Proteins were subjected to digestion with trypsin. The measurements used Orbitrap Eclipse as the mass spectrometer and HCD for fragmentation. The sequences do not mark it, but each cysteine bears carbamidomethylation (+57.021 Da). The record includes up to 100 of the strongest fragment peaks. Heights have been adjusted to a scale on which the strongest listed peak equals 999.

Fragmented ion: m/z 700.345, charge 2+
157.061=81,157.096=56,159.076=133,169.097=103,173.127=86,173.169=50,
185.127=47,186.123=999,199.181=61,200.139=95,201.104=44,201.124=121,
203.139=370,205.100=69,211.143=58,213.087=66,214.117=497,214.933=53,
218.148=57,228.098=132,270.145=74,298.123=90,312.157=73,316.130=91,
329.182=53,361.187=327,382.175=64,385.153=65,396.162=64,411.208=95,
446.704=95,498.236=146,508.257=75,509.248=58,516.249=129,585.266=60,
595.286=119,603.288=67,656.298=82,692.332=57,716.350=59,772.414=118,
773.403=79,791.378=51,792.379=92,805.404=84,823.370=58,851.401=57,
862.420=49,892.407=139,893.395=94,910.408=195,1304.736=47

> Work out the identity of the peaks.
y2 = 203.139, y8 = 805.404, b2 = 214.117, b3 = 361.187, b4 = 508.257, b5 = 595.286, b6 = 692.332, b7 = 823.370, b8 = 910.408, y2-H2O = 185.127, b8-H2O = 892.407, b8-NH3 = 893.395, a2 = 186.123, internal SA = 159.076, internal SI-CO = 173.127, internal SI = 201.124, internal SPM-H2O = 298.123, internal SPM = 316.130, internal FFS = 382.175, internal PMSIS = 516.249

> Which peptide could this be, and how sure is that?
NVFFSPMSISSAL - 99%

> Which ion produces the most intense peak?
m/z 186.123 = a2; the first 2 residues (NV), charge 1+, minus CO.

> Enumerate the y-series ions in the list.
y2 and y8.